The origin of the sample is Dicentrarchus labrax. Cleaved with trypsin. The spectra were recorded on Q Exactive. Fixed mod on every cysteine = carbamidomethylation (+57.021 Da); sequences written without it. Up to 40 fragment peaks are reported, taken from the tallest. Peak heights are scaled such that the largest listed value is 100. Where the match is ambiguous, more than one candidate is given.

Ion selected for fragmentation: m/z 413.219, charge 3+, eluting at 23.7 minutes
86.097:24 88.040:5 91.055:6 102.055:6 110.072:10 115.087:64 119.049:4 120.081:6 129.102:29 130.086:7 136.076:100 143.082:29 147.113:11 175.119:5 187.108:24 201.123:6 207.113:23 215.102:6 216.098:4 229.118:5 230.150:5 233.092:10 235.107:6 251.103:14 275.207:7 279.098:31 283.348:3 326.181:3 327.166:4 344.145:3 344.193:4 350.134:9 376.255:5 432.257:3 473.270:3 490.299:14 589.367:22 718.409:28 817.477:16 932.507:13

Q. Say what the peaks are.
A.
147.113: y1 +K
275.207: y2 +K
376.255: y3 +T
490.299: y4 +N
589.367: y5 +V
718.409: y6 +E
817.477: y7 +V
932.507: y8 +D
143.082: b2 +AA
129.102: y1-H2O
130.086: y1-NH3
473.270: y4-NH3
115.087: a2
187.108: internal DV-CO
201.123: internal VE-CO
207.113: internal AY-CO
215.102: internal DV
216.098: internal NT
229.118: internal VE
230.150: internal TK
235.107: internal AY
251.103: internal YD-CO
279.098: internal YD
326.181: internal NTK-H2O
344.145: internal DVE
344.193: internal NTK
350.134: internal AYD
88.040: Imm-D
102.055: Imm-E
136.076: Imm-Y

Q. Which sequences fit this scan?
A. AAYDVEVNTKK (prob. 0.99)

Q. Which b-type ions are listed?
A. b2.

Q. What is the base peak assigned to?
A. The peak at m/z 136.076 comes from Imm-Y, that is, the immonium ion of tyrosine.

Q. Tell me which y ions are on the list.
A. y1, y2, y3, y4, y5, y6, y7 and y8.